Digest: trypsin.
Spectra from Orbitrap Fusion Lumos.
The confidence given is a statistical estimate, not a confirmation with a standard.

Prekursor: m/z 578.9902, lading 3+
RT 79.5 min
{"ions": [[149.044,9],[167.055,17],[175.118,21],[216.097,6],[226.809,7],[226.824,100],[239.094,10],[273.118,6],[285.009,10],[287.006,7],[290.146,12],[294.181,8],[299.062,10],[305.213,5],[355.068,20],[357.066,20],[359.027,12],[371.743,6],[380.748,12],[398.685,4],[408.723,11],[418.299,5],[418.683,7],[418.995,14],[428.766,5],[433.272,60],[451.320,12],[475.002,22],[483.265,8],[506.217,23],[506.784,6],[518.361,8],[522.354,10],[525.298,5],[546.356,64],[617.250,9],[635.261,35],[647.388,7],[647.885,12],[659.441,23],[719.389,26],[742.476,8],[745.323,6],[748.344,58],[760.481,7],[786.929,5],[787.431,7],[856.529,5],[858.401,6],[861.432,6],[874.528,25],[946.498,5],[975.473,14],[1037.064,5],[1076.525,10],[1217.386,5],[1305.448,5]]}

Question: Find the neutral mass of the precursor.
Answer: Applying (m/z − 1.00728) × 3 yields 1733.949 Da.

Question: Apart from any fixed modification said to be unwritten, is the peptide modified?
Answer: Yes. Modification entry: a TMTpro tag on the N-terminus and deamidation on Q8.

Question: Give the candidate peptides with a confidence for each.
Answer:
1. (+304.21)-QILTNIIQ(+0.98)SEDR - secure

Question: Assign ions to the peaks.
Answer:
y1+: 175.118
internal TN: 216.097
y2-NH3+: 273.118
y2+: 290.146
whole tag: 305.213
b1+: 433.272
y4+: 506.217
a2+: 518.361
b2+: 546.356
y5-H2O+: 617.250
y5+: 635.261
b3+: 659.441
b4-H2O+: 742.476
y6+: 748.344
b4+: 760.481
b5-H2O+: 856.529
y7+: 861.432
b5+: 874.528
y8+: 975.473
y9+: 1076.525

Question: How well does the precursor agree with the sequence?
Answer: Error in ppm: +0.2 (calculated m/z 578.9901).

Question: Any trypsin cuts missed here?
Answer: None were missed.

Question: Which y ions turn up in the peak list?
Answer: y1, y2, y4, y5, y6, y7, y8 and y9.